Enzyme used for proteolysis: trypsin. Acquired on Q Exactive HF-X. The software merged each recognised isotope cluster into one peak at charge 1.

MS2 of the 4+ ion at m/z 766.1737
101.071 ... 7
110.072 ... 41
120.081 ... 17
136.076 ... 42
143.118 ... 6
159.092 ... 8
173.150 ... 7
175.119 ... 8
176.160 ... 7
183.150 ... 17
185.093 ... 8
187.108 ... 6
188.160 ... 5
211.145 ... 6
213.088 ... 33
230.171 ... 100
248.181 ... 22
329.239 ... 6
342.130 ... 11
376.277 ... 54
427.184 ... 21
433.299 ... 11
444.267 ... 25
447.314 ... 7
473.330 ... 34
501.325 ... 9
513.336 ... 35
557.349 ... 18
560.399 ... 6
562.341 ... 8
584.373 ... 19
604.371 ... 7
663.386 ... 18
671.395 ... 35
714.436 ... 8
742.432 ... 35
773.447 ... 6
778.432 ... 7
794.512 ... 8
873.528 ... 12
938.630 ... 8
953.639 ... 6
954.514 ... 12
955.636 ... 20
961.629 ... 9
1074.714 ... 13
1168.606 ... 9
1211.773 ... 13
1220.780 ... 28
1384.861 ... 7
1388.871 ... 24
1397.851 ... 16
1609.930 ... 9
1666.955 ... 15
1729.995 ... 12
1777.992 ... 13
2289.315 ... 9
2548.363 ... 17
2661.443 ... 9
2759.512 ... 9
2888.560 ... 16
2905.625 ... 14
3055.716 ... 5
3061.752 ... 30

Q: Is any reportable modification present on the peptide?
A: Modified: yes (a TMT 6/10/11-plex tag on the N-terminus, a TMT 6/10/11-plex tag on K18 and a TMT 6/10/11-plex tag on K21).

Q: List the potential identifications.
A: (tmt)-VDINAPDVDVQGPDWHLK(tmt)MPK(tmt) (confidence 0.99)

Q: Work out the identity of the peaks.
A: immonium Q = 101.07; immonium H = 110.07; immonium W = 159.09; cleaved tag = 230.17; b(1) = 329.24; y(1) = 376.28; int. PDVD = 427.18; b(2) = 444.27; y(2) = 473.33; b(3) = 557.35; y(3) = 604.37; b(4) = 671.40; a(5) = 714.44; b(5) = 742.43; b(7) = 954.51; y(4) = 961.63; y(5) = 1074.71; b(9) = 1168.61; y(6) = 1211.77; y(7) = 1397.85; y(9) = 1609.93; y(10) = 1666.96; y(11)-NH3 = 1777.99

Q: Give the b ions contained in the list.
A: b1, b2, b3, b4, b5, b7 and b9.

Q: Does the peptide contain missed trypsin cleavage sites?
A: 1 in total, after K18.